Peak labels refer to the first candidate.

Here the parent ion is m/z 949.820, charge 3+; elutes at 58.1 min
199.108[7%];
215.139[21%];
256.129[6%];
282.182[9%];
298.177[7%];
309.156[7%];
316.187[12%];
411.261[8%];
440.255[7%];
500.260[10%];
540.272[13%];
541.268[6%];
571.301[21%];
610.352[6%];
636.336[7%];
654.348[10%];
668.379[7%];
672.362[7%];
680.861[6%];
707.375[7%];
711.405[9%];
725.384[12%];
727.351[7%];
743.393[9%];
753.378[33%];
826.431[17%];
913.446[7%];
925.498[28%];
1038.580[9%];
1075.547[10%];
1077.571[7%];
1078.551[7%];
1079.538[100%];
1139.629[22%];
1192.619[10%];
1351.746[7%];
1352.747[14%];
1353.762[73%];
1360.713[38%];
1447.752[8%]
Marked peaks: {"753.378": "y7", "1079.538": "y10 +PTQ", "540.272": "y10++", "1192.619": "y11 +L", "1360.713": "y13 +PA", "680.861": "y13++", "1447.752": "y14 +S", "672.362": "b7", "743.393": "b8 +A", "541.268": "b6-H2O", "654.348": "b7-H2O", "725.384": "b8-H2O", "199.108": "int PT", "215.139": "int TI", "256.129": "int SPA", "282.182": "int IAP", "440.255": "int LPTQ"}
Likeliest peptide: TAPTSTIAPGVVM[+15.9949]ASSPALPTQPAEEAAR[+10.0083], probability 85%; or anything else, probability 15%
Calculated mass: 2846.4359 Da
Intensity explained: 49%
Bond coverage: 7 of 28
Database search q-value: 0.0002
Source protein: Cyclic AMP-responsive element-binding protein 1 (CREB1, P16220)
Residues: 242-270
Taxon: Homo sapiens
Measured neutral mass: 2846.438 Da
Order not shown by the fragments: T1-I7, P9-S15, P17-A18, P20-Q22, P23-R29

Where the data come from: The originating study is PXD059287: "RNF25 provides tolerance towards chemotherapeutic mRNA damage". The sample was taken from Homo sapiens. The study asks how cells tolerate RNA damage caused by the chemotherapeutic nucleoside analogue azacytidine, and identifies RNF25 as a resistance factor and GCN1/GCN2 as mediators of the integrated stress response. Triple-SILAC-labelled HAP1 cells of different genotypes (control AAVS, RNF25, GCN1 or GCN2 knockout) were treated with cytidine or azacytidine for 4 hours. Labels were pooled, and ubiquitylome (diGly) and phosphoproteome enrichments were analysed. Sample details: strain: HAP1; material: cells; dose: 5 µM; time: 4 hours; extract: diGly (ubiquitin remnant) peptide enrichment. Digest: trypsin. Note that the data were acquired on Q Exactive Plus with HCD fragmentation.